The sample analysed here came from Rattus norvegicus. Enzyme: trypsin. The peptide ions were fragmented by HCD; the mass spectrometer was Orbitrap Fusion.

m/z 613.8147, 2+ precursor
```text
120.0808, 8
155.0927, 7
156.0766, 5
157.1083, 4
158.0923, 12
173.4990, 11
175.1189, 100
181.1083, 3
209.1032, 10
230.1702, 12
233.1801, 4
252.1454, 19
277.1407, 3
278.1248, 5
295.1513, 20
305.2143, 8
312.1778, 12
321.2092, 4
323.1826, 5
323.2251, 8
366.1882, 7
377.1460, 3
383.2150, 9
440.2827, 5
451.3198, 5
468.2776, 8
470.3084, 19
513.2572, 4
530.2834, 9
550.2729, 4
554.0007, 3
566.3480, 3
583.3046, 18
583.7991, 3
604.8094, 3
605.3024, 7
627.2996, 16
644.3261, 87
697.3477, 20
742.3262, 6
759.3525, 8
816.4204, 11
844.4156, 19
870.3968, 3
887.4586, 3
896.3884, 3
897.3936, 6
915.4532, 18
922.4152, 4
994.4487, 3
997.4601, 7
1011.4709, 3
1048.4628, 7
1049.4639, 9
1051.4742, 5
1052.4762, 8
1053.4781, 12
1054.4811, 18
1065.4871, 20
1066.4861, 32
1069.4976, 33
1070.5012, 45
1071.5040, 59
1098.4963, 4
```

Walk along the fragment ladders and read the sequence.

The uncharged mass of the precursor at m/z 613.8147 (2+) is 1225.615 Da.

y ions, from the C-terminus, starting at water plus a proton (19.018):
y1 175.1189: +156.1011 = R
y2 312.1778: +137.0589 = H
y3 383.2150: +71.0372 = A
y4 530.2834: +147.0684 = F
y5 644.3261: +114.0427 = N
y6 759.3525: +115.0264 = D
Last y ion to whole peptide (MH+): 467.27 = Y with the terminal +304.21

The b series is read from the N-terminus and starts from a proton (1.007):
b1 468.2776: +467.2703 = Y with the terminal +304.21
b2 583.3046: +115.0270 = D
b3 697.3477: +114.0431 = N
b4 844.4156: +147.0679 = F
b5 915.4532: +71.0376 = A
How far from the last b ion to MH+ minus water? 293.16 = a gap (could be H + R, in either order)

The peptide in the match is [+304.2071]-YDNFAHR, at 1225.616 Da by calculation.

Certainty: 0.99
Assignments: {"y1": 175.1189, "y5": 644.3261, "y2-NH3": 295.1513, "b3": 697.3477, "b4": 844.4156, "b5": 915.4532, "b2": 583.3046, "y5-NH3": 627.2996, "y1-NH3": 158.0923, "y2": 312.1778, "a4": 816.4204, "internal AH": 209.1032, "y3": 383.2150, "y4": 530.2834, "b1": 468.2776, "imm. F": 120.0808, "tag ion": 305.2143, "y6": 759.3525, "y3-NH3": 366.1882, "p-NH3(2+)": 605.3024, "y6-NH3": 742.3262, "a1": 440.2827, "y1-H2O": 157.1083, "y4-NH3": 513.2572, "a5": 887.4586, "internal AH-CO": 181.1083, "internal DNF": 377.1460, "p-H2O(2+)": 604.8094}